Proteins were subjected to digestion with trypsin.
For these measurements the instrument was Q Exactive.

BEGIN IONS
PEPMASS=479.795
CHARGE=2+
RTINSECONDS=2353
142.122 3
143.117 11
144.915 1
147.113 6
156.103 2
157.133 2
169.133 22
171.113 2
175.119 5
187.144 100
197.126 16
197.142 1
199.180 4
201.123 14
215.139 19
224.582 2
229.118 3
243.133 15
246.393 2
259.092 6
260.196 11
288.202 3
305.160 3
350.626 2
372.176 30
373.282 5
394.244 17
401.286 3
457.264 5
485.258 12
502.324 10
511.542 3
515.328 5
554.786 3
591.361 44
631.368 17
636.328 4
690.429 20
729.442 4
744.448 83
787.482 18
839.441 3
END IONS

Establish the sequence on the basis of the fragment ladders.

The 2+ precursor ion, m/z 479.795, has neutral mass 957.575 Da.

y ladder (C-terminus first), start = water + proton (19.018):
y1 147.113: +128.095 = K
y2 260.196: +113.083 = L/I
y3 373.282: +113.086 = L/I
y4 502.324: +129.042 = E
y5 631.368: +129.044 = E
y6 744.448: +113.080 = L/I
Spacing between the final y ion and MH+: 214.13 = maybe L/I + T; order not shown

b series | from N-terminus | start H+ (1.007):
b2 215.139: +214.132 = maybe L/I + T; order not shown
b4 457.264: +242.125 = maybe E + L/I, or K + N; order not shown

From these steps alone: [214.132]LEELLK. I and L are not distinguished.

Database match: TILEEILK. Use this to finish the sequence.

214.132 = TI (calculated 214.132)
Peptide mass: 957.575 Da (calculated).

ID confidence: fairly confident
What each peak is: 147.11 y1, 187.14 a2, 197.13 b2-H2O, 215.14 b2, 243.13 internal LE, 259.09 internal EE, 260.20 y2, 372.18 internal LEE, 373.28 y3, 457.26 b4, 485.26 internal ILEE, 502.32 y4, 631.37 y5, 744.45 y6